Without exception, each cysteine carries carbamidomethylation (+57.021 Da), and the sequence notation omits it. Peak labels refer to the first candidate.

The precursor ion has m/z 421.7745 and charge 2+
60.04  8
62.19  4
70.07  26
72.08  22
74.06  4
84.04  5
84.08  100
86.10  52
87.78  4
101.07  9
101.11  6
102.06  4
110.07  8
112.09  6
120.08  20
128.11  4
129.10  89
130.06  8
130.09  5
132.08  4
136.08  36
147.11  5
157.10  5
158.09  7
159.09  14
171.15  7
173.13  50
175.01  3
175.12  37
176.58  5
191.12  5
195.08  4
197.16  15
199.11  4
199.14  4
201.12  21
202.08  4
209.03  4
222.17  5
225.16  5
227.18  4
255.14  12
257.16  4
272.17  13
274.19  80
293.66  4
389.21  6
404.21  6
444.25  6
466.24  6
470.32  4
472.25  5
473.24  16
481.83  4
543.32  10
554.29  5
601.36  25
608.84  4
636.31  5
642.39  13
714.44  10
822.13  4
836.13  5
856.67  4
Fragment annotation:
- immonium K-NH3, 84.08
- y2, 274.19
- immonium L/I, 86.10
- y1, 175.12
- y5, 601.36
- immonium V, 72.08
- y6, 714.44
- y1-NH3, 158.09
- immonium R-NH3, 112.09
- a1, 101.11
- y3, 389.21
- b2-NH3, 225.16
- y2-NH3, 257.16
Leading candidate: KIIVDVR
Confidence: 99%
Modifications: none | Error: -4.8 ppm | Explained intensity: 41% | Cleavages seen: 5 of 6 | Protein match: histidine kinase (NITMOv2_2703, A0A0K2GE31) | Residues: 700-706 | Precursor neutral mass: 841.534 Da

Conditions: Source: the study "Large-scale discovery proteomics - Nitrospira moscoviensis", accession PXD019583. The origin of the sample is Nitrospira moscoviensis. Conditions of this sample: run type: fraction series; strain: M-1; genome: NZ_CP011801.1; material: cells; medium: NOB mineral salts medium with nitrite; setting: membrane bioreactor, steady state; extract: soluble protein fraction, high pH reversed-phase fractionated; fraction: high pH fraction 8. The proteins had been digested by trypsin. The data come from Q Exactive.